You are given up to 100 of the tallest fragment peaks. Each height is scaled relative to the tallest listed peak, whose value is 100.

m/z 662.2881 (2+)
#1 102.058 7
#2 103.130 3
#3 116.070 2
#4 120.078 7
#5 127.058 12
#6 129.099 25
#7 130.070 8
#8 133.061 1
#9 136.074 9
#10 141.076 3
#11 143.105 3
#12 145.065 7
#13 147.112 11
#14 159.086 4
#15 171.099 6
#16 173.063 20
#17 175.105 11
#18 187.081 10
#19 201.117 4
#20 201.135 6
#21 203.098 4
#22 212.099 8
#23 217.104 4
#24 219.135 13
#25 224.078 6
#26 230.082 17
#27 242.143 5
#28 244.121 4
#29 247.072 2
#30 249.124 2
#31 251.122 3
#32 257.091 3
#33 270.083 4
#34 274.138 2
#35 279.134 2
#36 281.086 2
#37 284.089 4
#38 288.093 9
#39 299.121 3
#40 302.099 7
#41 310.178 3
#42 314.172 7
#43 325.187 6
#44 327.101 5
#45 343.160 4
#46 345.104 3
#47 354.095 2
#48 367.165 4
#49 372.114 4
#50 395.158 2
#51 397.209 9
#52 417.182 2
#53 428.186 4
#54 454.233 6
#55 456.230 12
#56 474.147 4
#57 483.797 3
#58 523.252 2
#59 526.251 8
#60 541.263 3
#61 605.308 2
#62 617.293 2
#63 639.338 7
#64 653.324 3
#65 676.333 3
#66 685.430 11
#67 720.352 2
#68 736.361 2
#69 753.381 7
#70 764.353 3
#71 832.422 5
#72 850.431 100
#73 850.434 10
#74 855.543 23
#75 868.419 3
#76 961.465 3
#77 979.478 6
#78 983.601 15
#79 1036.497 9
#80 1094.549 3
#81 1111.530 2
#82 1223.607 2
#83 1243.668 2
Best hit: GDDGEPNLESYK
P(correct): 99%
Other possibilities: none
Modified residues: none; Formula: C55H82N14O24; Calculated mass: 1322.5626 Da; Mass error: -0.7 ppm; Explained intensity: 36%; Backbone bonds with an ion: 9 of 11; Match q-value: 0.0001; Precursor neutral mass: 1322.562 Da; Order not shown by the fragments: G1-D3
Annotation:
y1 +K	147.11
y2 +Y	310.18
y3 +S	397.21
y4 +E	526.25
y5 +L	639.34
y6 +N	753.38
y7 +P	850.43
y8 +E	979.48
y9 +G	1036.50
b4	345.10
b5 +E	474.15
y6-NH3	736.36
y7-H2O	832.42
y8-H2O	961.47
int. DGE-H2O	284.09
int. DGE	302.10
int. PNL	325.19
int. EPNL	454.23
int. PNLES	541.26
Y immonium	136.07

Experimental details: The proteins had been digested by trypsin.